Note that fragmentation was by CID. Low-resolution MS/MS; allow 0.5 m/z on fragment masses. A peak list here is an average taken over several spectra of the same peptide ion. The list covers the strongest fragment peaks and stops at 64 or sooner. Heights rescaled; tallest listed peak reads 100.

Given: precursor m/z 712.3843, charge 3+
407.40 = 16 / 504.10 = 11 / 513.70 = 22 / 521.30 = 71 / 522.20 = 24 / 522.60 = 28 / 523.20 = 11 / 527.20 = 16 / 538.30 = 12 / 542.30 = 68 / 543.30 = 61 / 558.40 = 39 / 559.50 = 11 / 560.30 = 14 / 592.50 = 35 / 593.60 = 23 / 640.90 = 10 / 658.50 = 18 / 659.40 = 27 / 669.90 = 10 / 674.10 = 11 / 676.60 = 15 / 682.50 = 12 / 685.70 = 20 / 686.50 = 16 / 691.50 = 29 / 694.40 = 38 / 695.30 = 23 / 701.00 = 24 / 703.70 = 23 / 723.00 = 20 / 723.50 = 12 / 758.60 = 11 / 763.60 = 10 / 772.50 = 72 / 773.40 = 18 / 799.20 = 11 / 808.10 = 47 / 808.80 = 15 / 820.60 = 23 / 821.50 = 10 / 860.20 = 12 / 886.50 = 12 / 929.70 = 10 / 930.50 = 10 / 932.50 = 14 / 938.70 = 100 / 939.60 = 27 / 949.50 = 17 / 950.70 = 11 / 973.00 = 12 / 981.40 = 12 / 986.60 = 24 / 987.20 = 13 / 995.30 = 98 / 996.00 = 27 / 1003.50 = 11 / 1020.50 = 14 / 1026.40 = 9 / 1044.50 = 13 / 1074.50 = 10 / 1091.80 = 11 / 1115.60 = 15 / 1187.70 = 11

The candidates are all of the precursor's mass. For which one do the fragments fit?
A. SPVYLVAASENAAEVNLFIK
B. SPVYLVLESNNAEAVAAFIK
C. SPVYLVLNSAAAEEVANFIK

C: SPVYLVLNSAAAEEVANFIK. Count of matched b and y ions: 5 for A, 5 for B and 15 for C.

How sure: high
Matched peaks:
- y3, 407.40
- y4, 521.30
- y4 M+1, 522.20
- b5-H2O, 542.30
- b11++, 558.40
- b5, 560.30
- y5, 592.50
- b13++, 658.50
- b6, 659.40
- y13++, 682.50
- y6, 691.50
- b14++, 723.00
- b15-H2O++, 763.60
- b7 or b15++, 772.50
- b16++, 808.10
- y7, 820.60
- y7 M+1, 821.50
- b8, 886.50
- b18-H2O++, 929.70
- y8-NH3, 932.50
- b18++, 938.70
- y8, 949.50
- b19++, 995.30
- y9, 1020.50
- b11, 1115.60